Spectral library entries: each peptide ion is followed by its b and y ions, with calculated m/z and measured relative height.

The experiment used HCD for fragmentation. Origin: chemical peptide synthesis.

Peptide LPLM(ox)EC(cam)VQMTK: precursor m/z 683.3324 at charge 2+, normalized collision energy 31
248.160  1000 y2; 211.144  961 b2;
147.113  954 y1; 379.201  429 y3;
383.683  418 y6^2+; 324.228  279 b3;
507.260  230 y4; 766.359  145 y6;
600.306  24 b5; 760.337  14 b6

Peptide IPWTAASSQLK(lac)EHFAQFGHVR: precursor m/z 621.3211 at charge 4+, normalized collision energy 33
770.905  1000 y12^2+; 714.363  925 y11^2+;
961.500  578 y8; 814.432  569 y7;
468.268  555 y4; 615.336  499 y5;
921.966  431 y15^2+; 957.484  411 y16^2+;
549.783  404 y9^2+; 878.450  381 y14^2+;
1098.559  375 y9; 743.395  303 y6;
614.305  300 y10^2+; 1227.602  285 y10;
993.003  261 y17^2+; 175.119  246 y1;
211.144  235 b2; 411.246  192 y3;
727.377  190 b7; 834.923  168 b14^2+;
834.934  168 y13^2+; 1043.527  159 y18^2+;
942.468  149 b9; 569.308  139 b5;
274.187  135 y2; 206.127  135 y3^2+;
640.345  117 b6; 1427.718  116 y11;
870.441  111 b15^2+; 498.271  89 b4;
397.223  80 b3; 234.638  75 y4^2+;
308.172  67 y5^2+; 476.577  59 y11^3+;
585.969  54 y14^3+; 514.272  48 y12^3+;
481.254  45 y8^2+; 934.471  44 b16^2+;
1540.802  37 y12; 662.338  30 y17^3+;
366.858  28 y9^3+; 372.201  25 y6^2+

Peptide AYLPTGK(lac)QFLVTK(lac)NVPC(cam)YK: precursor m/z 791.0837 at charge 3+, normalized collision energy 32
235.108  1000 b2; 147.113  206 y1;
1078.557  163 b9; 348.192  154 b3;
310.176  125 y2; 402.219  32 b7^2+;
931.488  31 b8; 784.911  30 y12^2+;
1768.930  28 y13; 1290.709  23 b11;
546.292  14 b5; 1180.603  11 y9;
1191.641  10 b10; 333.668  10 y5^2+;
603.314  8 b6; 1391.757  5 b12;
803.430  5 b7; 980.487  4 y7

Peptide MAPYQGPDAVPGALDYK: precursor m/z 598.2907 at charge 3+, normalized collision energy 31
763.398  1000 y7; 310.176  432 y2;
382.203  366 y7^2+; 931.398  240 b9;
666.346  214 y6; 147.113  210 y1;
860.361  162 b8; 591.260  162 b5;
425.203  150 y3; 648.281  112 b6;
203.085  81 b2; 538.287  76 y4;
300.138  55 b3; 609.324  39 y5;
463.201  36 b4; 467.256  32 y9^2+;
1030.466  29 b10; 573.295  29 y11^2+;
862.467  27 y8; 1145.584  16 y11;
213.105  6 y3^2+; 933.504  2 y9

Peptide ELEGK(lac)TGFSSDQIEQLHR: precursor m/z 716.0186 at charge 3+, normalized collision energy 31
175.119  1000 y1; 759.371  769 y13^2+;
682.363  572 y5; 312.178  443 y2;
553.320  411 y4; 1212.597  372 y10;
425.262  345 y3; 1125.565  338 y9;
243.134  298 b2; 708.847  287 y12^2+;
795.447  249 y6; 887.940  239 y15^2+;
1038.533  222 y8; 923.506  215 y7;
606.802  191 y10^2+; 1416.687  179 y12;
680.336  177 y11^2+; 429.198  163 b4;
859.429  136 y14^2+; 372.177  90 b3;
563.286  78 y9^2+; 612.275  74 b11^2+;
1359.665  65 y11; 934.452  63 b8;
315.161  60 b5^2+; 797.368  58 b14^2+;
1517.734  53 y13; 732.846  42 b13^2+;
952.461  40 y16^2+; 986.468  39 b17^2+;
511.245  33 b9^2+; 462.257  29 y7^2+;
554.761  29 b10^2+; 787.383  24 b7;
341.685  19 y5^2+; 1021.484  13 b9;
1351.601  10 b12; 629.314  7 b5

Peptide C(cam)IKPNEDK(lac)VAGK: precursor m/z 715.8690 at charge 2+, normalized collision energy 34
1029.521  1000 y9; 275.171  271 y3;
204.134  259 y2; 579.312  231 y10^2+;
1157.616  213 y10; 147.113  128 y1;
574.356  84 y5; 1284.625  67 b11;
932.468  62 y8; 374.240  55 y4;
515.264  48 y9^2+; 689.383  46 y6;
818.425  39 y7; 642.816  22 b11^2+;
742.355  14 b6